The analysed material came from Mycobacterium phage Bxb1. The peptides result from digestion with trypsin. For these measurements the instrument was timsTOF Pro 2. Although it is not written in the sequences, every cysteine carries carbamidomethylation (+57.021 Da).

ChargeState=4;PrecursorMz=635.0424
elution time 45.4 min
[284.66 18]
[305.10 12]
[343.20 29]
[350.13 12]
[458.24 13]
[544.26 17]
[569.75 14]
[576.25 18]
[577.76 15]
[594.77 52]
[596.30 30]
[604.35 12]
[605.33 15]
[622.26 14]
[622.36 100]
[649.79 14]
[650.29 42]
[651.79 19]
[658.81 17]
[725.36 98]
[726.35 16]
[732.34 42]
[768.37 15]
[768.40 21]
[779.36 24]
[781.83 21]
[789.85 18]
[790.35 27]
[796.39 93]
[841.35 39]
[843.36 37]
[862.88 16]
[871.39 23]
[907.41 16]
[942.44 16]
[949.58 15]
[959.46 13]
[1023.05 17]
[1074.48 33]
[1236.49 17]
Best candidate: NDRPLEAYDFQTFVHDMDPAR, probability 99%
Mods: none
Formula: C111H161N31O36S
Theoretical neutral mass: 2536.1441 Da
Matched intensity: 64%
Bonds covered: 12 of 20
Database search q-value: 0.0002
Measured neutral mass: 2536.140 Da
Identified fragments: y3 343.20 | y4 458.24 | y7 841.35 | y9²⁺ 544.26 | y10²⁺ 594.77 | y11²⁺ 658.81 | y12²⁺ 732.34 | y13²⁺ 789.85 | y14²⁺ 871.39 | b5 596.30 | b6 725.36 | b7 796.39 | b8 959.46 | b9 1074.48 | b16³⁺ 650.29 | y11-H2O²⁺ 649.79 | y14-NH3²⁺ 862.88 | b7-NH3 779.36 | b8-NH3 942.44 | b13-H2O²⁺ 790.35 | a7 768.40 | int. AYD 350.13